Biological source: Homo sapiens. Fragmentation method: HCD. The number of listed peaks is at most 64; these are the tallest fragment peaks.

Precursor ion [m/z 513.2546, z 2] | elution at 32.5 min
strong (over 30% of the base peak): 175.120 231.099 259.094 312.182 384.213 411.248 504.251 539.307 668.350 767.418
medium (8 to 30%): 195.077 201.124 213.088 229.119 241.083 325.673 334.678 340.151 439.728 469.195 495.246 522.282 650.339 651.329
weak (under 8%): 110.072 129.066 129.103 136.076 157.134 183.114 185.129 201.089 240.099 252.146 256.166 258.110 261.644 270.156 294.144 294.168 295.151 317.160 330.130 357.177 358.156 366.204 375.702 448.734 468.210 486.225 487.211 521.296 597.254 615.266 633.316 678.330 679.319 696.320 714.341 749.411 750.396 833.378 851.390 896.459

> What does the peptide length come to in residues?
The peptide is 8 residues long.

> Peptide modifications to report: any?
No modification to report.

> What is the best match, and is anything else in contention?
EEVEQVHR (99%)

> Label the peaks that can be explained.
668.350 → y5
504.251 → p-H2O^2
767.418 → y6
539.307 → y4
259.094 → b2
312.182 → y2
411.248 → y3
175.120 → y1
231.099 → a2
384.213 → y6^2
241.083 → b2-H2O
340.151 → b3-H2O
325.673 → y5-H2O^2
229.119 → EV internal
650.339 → y5-H2O
469.195 → b4-H2O
651.329 → y5-NH3
522.282 → y4-NH3
439.728 → y7-H2O^2
334.678 → y5^2
201.124 → EV-CO internal
258.110 → EQ internal
357.177 → VEQ internal
597.254 → b5-H2O
240.099 → EQ-H2O internal
896.459 → y7
448.734 → y7^2
110.072 → immonium H
521.296 → y4-H2O
295.151 → y2-NH3
750.396 → y6-NH3
487.211 → b4
833.378 → b7-H2O
375.702 → y6-NH3^2
696.320 → b6-H2O
261.644 → y4-NH3^2
270.156 → y4^2
851.390 → b7
294.168 → y2-H2O
749.411 → y6-H2O
615.266 → b5

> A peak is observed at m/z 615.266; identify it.
m/z 615.266 represents b5, namely the first 5 residues (EEVEQ), charge 1+.

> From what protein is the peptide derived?
Apolipoprotein L2 (APOL2, Q9BQE5), residues 104 to 111.